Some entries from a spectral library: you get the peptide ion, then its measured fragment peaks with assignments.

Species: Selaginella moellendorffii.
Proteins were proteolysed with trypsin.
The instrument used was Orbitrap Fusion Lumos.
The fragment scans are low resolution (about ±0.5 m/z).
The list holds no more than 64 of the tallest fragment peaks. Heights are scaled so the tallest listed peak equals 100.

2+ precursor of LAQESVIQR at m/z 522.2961
303.3, 9 (y2) | 313.2, 5
379.7, 4 | 404.7, 5
405.5, 4 | 408.5, 4
416.3, 21 (y3) | 417.4, 8 (y3 M+1)
419.5, 5 | 421.6, 32 (y7-H2O++)
422.5, 4 | 423.5, 5
430.4, 54 (y7++) | 436.5, 4
442.4, 10 (b4) | 459.7, 16
460.4, 10 | 465.7, 4
473.4, 5 | 481.4, 4
489.6, 5 | 490.7, 5
494.8, 6 | 496.5, 6
499.9, 7 | 501.3, 15
502.2, 8 | 503.6, 8
504.6, 22 | 505.4, 8
506.2, 11 | 510.0, 10
510.9, 9 | 512.0, 8
513.1, 62 (prec-H2O++) | 514.1, 100
515.2, 22 | 516.3, 4
550.7, 7 | 573.3, 6
602.5, 24 (y5) | 603.7, 7
607.6, 5 | 610.4, 9 (b6-H2O)
617.4, 14 | 628.5, 8 (b6)
629.7, 5 | 630.4, 5
653.5, 11 | 662.0, 6
673.9, 5 | 683.1, 43
684.0, 8 | 688.4, 6
689.2, 13 | 726.6, 5
731.6, 28 (y6) | 732.7, 12 (y6 M+1)
741.6, 6 (b7) | 802.7, 7
818.6, 18 | 859.7, 15 (y7)
860.7, 8 (y7 M+1) | 869.7, 6 (b8)
Assignment confidence: 0.99

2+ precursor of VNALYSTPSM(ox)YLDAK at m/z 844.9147
285.3, 6 (b3) | 462.4, 7
516.5, 8 | 533.5, 6 (a5)
544.4, 7 (b5-NH3) | 561.5, 14 (b5)
568.5, 6 | 664.5, 8
666.7, 19 | 684.5, 7
686.6, 7 | 713.6, 9
714.6, 23 | 731.7, 20
732.6, 9 | 738.7, 8 (y13++)
743.8, 40 | 744.7, 14
749.6, 10 (b7) | 755.5, 9
779.5, 9 | 805.4, 6
812.7, 8 | 818.3, 9
820.8, 7 | 821.9, 7
824.5, 8 | 825.5, 9 (y7-H2O)
826.8, 83 | 827.7, 35
828.8, 8 | 829.8, 9
830.9, 12 | 831.9, 7
832.9, 14 | 833.8, 9
835.2, 13 | 836.2, 21 (prec-H2O++)
876.7, 6 | 929.7, 6
939.6, 6 | 940.6, 100 (y8)
941.6, 28 (y8 M+1) | 958.8, 7
976.6, 9 | 1027.5, 6
1041.8, 37 (y9) | 1042.8, 13 (y9 M+1)
1043.7, 14 | 1075.7, 11
1086.1, 7 | 1092.6, 10
1115.1, 23 | 1116.0, 10
1122.8, 6 | 1128.8, 95 (y10)
1129.8, 31 (y10 M+1) | 1243.9, 6 (b11)
1291.9, 53 (y11) | 1292.8, 24 (y11 M+1)
1316.9, 6 | 1332.0, 6
1404.9, 7 (y12) | 1472.0, 7 (b13)
Assignment confidence: 0.99

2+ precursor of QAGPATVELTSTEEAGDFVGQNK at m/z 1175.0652
446.4, 32 (y4) | 491.4, 26
509.4, 14 (b6-NH3) | 590.4, 28
692.5, 37 (y6) | 693.6, 23
807.5, 15 (y7) | 850.6, 29 (b9-NH3)
851.6, 14 (b9-NH3 M+1) | 864.6, 60 (y8)
865.6, 33 (y8 M+1) | 935.7, 53 (y9)
936.7, 28 (y9 M+1) | 951.7, 33 (b10-NH3)
952.7, 22 (b10-NH3 M+1) | 991.8, 16
1047.0, 19 | 1048.0, 40
1064.7, 49 (y10) | 1065.8, 34 (y10 M+1)
1066.9, 25 | 1076.1, 57
1077.0, 30 | 1121.2, 22
1122.0, 24 | 1123.0, 17
1136.9, 13 | 1140.1, 17
1144.1, 13 | 1145.5, 15
1149.1, 33 | 1155.7, 17
1158.0, 91 | 1158.7, 25
1159.6, 23 | 1166.5, 40 (prec-H2O++)
1193.8, 39 (y11) | 1194.8, 28 (y11 M+1)
1294.9, 29 (y12) | 1295.9, 35
1296.9, 17 | 1382.0, 73 (y13)
1382.9, 87 | 1384.0, 33
1397.0, 15 (b14-H2O) | 1398.8, 14
1469.0, 13 (b15-NH3) | 1483.0, 86 (y14)
1484.0, 100 | 1485.0, 39
1486.1, 18 | 1486.9, 13
1596.1, 34 (y15) | 1597.0, 53
1598.0, 23 | 1641.1, 13 (b17-NH3)
1725.2, 64 (y16) | 1726.2, 79 (y16 M+1)
1727.1, 38 | 1824.2, 18 (y17)
1825.3, 29 | 1887.2, 14 (b19-NH3)
1905.2, 14 | 1926.2, 19
Assignment confidence: 0.99

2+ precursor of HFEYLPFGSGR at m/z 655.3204
285.2, 14 (b2) | 396.3, 13 (b3-H2O)
524.5, 8 | 561.2, 10
562.2, 11 | 562.9, 10
574.5, 7 | 577.5, 16 (b4)
578.5, 7 (b4 M+1) | 584.8, 13
594.8, 10 | 598.7, 9
620.5, 39 (y6) | 621.4, 17 (y6 M+1)
625.2, 10 | 628.3, 17
633.1, 8 | 634.0, 19
635.0, 16 | 636.2, 10
637.2, 33 | 638.0, 16
638.9, 7 | 639.7, 10
642.5, 14 | 643.6, 28
644.2, 19 | 645.7, 100
646.6, 85 | 647.6, 9
689.6, 7 | 690.5, 20 (b5)
714.9, 8 | 733.6, 17 (y7)
734.8, 8 (y7 M+1) | 753.7, 8
772.9, 9 | 775.6, 7
776.7, 9 | 777.8, 7
792.6, 8 | 793.6, 8
810.8, 12 | 817.8, 9
824.8, 11 | 827.3, 10
832.9, 8 | 833.7, 26
839.0, 9 | 845.7, 7
868.7, 9 | 889.9, 9
896.7, 25 (y8) | 897.8, 7 (y8 M+1)
965.8, 9 | 980.8, 12
981.8, 8 | 1025.7, 57 (y9)
1026.7, 26 (y9 M+1) | 1065.8, 7
1066.8, 19 | 1067.8, 18
1172.8, 19 (y10) | 1173.9, 10 (y10 M+1)
Assignment confidence: 0.99

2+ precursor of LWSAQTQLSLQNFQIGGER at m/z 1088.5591
418.4, 17 (y4) | 659.6, 21 (y6)
806.6, 17 (y7) | 821.8, 26
920.6, 58 (y8) | 921.7, 19 (y8 M+1)
929.9, 23 | 939.4, 37 (y17++)
943.5, 20 | 944.8, 18
983.8, 19 | 993.5, 18
995.6, 20 | 1012.9, 21
1016.6, 19 | 1021.1, 23
1025.7, 21 | 1028.8, 20
1029.9, 25 | 1031.1, 17
1032.0, 25 | 1036.4, 29
1039.4, 74 | 1042.5, 21
1043.2, 32 | 1045.8, 18
1047.6, 20 | 1048.7, 64 (y9)
1049.8, 28 (y9 M+1) | 1050.6, 24
1054.5, 19 | 1055.8, 30
1056.9, 22 | 1062.4, 22
1063.9, 26 | 1065.0, 18
1065.9, 22 | 1069.6, 22
1070.6, 100 | 1071.5, 61
1074.4, 23 | 1075.7, 30
1111.9, 19 (b10-NH3) | 1114.1, 17
1153.3, 20 | 1161.9, 30 (y10)
1185.1, 18 | 1201.9, 21
1215.9, 36 | 1239.1, 19
1248.9, 82 (y11) | 1250.1, 20 (y11 M+1)
1257.0, 19 (b11) | 1282.0, 19
1329.8, 25 | 1330.7, 30
1331.5, 28 | 1360.1, 26
1362.0, 53 (y12) | 1363.2, 19 (y12 M+1)
1371.0, 20 (b12) | 1490.1, 24 (y13)
1514.1, 26 | 1591.2, 19 (y14)
Assignment confidence: 0.99